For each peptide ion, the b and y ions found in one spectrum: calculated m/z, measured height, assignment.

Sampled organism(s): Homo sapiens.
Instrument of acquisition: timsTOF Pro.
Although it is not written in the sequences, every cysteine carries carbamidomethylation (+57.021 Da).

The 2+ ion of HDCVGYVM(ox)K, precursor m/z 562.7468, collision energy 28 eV
413.124[100.0] (b3)
512.192[45.5] (b4)
569.214[91.7] (b5)
732.277[49.6] (b6)
872.400[47.1] (y7)
987.427[26.4] (y8)

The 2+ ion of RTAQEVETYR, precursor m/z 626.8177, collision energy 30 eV
568.273[74.5] (y4)
667.341[39.4] (y5)
685.363[100.0] (b6)
814.405[90.4] (b7)
995.479[66.0] (y8)
1078.516[68.1] (b9)
1096.527[50.0] (y9)

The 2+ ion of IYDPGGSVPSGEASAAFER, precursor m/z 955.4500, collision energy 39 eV
392.182[10.0] (b3)
690.309[59.0] (b7)
751.373[21.0] (y7)
789.378[100.0] (b8)
937.437[47.0] (y9)
1121.522[39.0] (y11)

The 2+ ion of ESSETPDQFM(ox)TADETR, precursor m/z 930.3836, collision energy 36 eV
276.167[81.6] (y2)
304.114[29.7] (b3)
405.209[31.4] (y3)
433.157[46.0] (b4)
520.236[39.7] (y4)
534.204[66.1] (b5)
591.273[27.6] (y5)
631.257[27.6] (b6)
692.321[100.0] (y6)
746.284[22.2] (b7)
839.356[27.2] (y7)
874.342[21.8] (b8)
986.425[41.0] (y8)
1021.411[18.8] (b9)
1114.483[20.9] (y9)
1168.446[30.1] (b10)
1229.510[20.9] (y10)
1326.563[24.3] (y11)
1427.611[5.0] (y12)

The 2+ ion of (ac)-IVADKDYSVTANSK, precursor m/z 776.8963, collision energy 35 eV
234.145[100.0] (y2)
348.188[80.5] (y3)
419.225[48.3] (y4)
520.273[89.0] (y5)
619.341[63.6] (y6)
934.452[62.7] (b8)
1033.520[39.0] (b9)

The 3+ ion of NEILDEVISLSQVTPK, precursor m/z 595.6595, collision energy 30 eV
244.093[76.9] (b2)
244.166[30.1] (y2)
444.282[67.3] (y4)
470.261[53.2] (b4)
585.288[45.5] (b5)
659.372[32.1] (y6)
714.330[16.0] (b6)
772.456[100.0] (y7)
859.488[26.9] (y8)
972.572[37.2] (y9)

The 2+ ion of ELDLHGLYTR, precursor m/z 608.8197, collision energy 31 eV
358.161[100.0] (b3)
471.245[53.1] (b4)
552.314[85.7] (y4)
608.304[21.4] (b5)
609.336[52.1] (y5)
665.325[44.9] (b6)
746.394[69.4] (y6)
859.478[49.0] (y7)
974.505[52.1] (y8)

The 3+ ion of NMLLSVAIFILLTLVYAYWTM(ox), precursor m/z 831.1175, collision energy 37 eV
246.091[59.6] (b2)
359.175[100.0] (b3)
453.180[77.9] (y3)
472.259[39.4] (b4)
989.549[64.4] (b9)

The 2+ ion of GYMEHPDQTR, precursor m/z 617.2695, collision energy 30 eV
276.167[100.0] (y2)
404.225[34.0] (y3)
618.234[46.9] (b5)
958.372[37.9] (b8)
1059.420[30.1] (b9)

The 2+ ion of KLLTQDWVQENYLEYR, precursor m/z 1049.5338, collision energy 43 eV
456.318[75.8] (b4)
467.225[46.1] (y3)
584.377[46.1] (b5)
699.404[47.7] (b6)
857.415[100.0] (y6)
984.551[25.0] (b8)
1399.664[75.0] (y10)

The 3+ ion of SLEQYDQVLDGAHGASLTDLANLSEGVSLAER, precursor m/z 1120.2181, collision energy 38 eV
330.166[57.6] (b3)
575.315[100.0] (y5)
621.288[36.1] (b5)
736.315[52.1] (b6)
860.447[18.8] (y8)
947.479[34.0] (y9)
963.442[22.9] (b8)
1142.064[43.1] (y23^2)
1150.046[34.7] (b22^2)
1174.606[47.2] (y11)
1206.588[85.4] (b23^2)
1492.728[68.8] (b29^2)

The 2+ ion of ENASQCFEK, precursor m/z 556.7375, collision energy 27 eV
244.093[100.0] (b2)
402.162[97.0] (b4)
583.254[60.0] (y4)
690.251[55.0] (b6)
711.313[78.0] (y5)
798.345[68.0] (y6)
869.382[81.0] (y7)